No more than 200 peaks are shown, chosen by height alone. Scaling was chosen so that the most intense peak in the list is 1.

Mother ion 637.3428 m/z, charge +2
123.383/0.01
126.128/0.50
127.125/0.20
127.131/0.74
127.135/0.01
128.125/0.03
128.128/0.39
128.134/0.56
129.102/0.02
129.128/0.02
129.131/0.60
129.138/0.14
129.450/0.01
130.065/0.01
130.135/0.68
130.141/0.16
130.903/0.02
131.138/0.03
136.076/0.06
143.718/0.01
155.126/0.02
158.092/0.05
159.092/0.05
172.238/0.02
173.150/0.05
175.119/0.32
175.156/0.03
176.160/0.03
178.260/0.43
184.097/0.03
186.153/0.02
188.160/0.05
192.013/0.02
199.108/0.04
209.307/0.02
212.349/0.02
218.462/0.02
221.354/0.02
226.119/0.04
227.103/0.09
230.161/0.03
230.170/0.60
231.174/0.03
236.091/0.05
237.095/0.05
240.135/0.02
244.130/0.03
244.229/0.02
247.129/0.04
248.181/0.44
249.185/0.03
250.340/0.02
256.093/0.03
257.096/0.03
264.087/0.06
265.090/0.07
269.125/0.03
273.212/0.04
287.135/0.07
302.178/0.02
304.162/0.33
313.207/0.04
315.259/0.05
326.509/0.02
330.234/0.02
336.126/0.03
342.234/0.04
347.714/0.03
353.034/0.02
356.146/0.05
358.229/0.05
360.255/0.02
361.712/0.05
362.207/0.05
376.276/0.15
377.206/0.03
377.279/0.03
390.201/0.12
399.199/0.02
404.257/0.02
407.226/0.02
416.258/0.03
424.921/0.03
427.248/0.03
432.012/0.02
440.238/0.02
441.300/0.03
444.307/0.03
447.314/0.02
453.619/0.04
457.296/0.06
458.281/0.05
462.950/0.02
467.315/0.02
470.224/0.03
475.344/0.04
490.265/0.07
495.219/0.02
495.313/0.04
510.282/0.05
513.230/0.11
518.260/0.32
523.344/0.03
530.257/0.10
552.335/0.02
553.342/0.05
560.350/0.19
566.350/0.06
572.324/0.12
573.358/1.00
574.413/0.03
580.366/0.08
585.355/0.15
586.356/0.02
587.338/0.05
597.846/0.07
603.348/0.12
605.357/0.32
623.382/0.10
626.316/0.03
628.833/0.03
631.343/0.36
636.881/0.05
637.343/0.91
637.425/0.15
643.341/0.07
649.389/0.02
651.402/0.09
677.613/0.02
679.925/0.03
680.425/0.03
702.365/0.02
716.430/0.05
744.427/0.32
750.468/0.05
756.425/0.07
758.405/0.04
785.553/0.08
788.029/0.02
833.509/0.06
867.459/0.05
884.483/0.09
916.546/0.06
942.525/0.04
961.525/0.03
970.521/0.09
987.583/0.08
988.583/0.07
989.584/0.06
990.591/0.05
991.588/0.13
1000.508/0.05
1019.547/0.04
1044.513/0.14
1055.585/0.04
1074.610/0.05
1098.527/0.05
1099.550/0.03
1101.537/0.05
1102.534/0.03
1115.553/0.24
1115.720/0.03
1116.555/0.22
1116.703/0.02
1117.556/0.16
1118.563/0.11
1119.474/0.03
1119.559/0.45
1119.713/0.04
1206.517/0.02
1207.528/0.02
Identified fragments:
mz,ion
175.119,y1 +R
304.162,y2 +E
530.257,y4 +PE
643.341,y5 +L
756.425,y6 +I
884.483,y7 +Q
390.201,b1 +(tmt)-C(cam)
518.260,b2 +Q
631.343,b3 +I
744.427,b4 +L
970.521,b6 +PE
158.092,y1-NH3
287.135,y2-NH3
513.230,y4-NH3
626.316,y5-NH3
867.459,y7-NH3
362.207,a1
490.265,a2
603.348,a3
716.430,a4
942.525,a6
628.833,precursor-NH3++
637.343,precursor++
356.146,internal-PEE
230.170,intact tag
126.128,tag reporter
127.125,tag reporter
127.131,tag reporter
127.135,tag reporter
128.125,tag reporter
128.128,tag reporter
128.134,tag reporter
129.128,tag reporter
129.131,tag reporter
129.138,tag reporter
130.135,tag reporter
130.141,tag reporter
131.138,tag reporter
231.174,intact tag M+1
Match: (tmt)-C(cam)QILPEER
How sure: 0.99
Elemental formula: C51[13C]4H93N14[15N]O17S | Calculated mass: 1272.6699 Da | Precursor error: +0.9 ppm | Intensity explained: 50% | Backbone bonds with an ion: 6 of 7 | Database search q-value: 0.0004 | Order not shown by the fragments: P5-E6

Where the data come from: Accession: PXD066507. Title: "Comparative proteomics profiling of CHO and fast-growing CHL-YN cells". Derived from Cricetulus griseus. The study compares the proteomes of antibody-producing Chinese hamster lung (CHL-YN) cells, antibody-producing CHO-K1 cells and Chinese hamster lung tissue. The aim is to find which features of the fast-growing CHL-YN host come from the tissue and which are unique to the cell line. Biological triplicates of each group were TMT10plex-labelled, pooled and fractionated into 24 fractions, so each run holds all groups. Protein cleavage by trypsin. Setup: Orbitrap Fusion Lumos, HCD.